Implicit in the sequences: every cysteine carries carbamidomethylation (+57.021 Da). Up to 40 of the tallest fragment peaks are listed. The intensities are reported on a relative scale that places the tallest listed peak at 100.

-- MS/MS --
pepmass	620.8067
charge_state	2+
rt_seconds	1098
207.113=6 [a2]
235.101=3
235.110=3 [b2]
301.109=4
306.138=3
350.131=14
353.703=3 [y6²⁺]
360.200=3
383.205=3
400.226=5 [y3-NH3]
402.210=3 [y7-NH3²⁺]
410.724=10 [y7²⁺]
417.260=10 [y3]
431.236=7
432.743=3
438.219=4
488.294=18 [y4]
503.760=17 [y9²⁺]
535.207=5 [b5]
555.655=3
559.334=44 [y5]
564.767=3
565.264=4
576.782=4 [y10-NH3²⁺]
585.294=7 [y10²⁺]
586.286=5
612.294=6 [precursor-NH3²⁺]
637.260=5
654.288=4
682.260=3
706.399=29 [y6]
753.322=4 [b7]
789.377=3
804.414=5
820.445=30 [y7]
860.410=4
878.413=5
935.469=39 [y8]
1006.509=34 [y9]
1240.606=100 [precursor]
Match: AYADNFAANRK (almost certain, 99%)
Elemental formula: C54H81N17O17 | Precursor mass error: -0.6 ppm | Matched intensity: 81% | Cleavages seen: 8 of 10 | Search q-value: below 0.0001 | Protein match: Electron transport complex I subunit, NADH-ubiquinone oxidoreductase (CCNA_01453, A0A0H3C847) | Location: 86-96 | Precursor neutral mass: 1239.599 Da | Order taken from the database: N9-K11

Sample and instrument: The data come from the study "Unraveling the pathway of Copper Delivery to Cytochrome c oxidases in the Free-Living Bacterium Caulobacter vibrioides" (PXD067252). Sampled organism(s): Caulobacter vibrioides NA1000. Recorded for this sample: strain: NA1000; material: whole cells. Protease: trypsin. Acquisition was done on timsTOF Pro.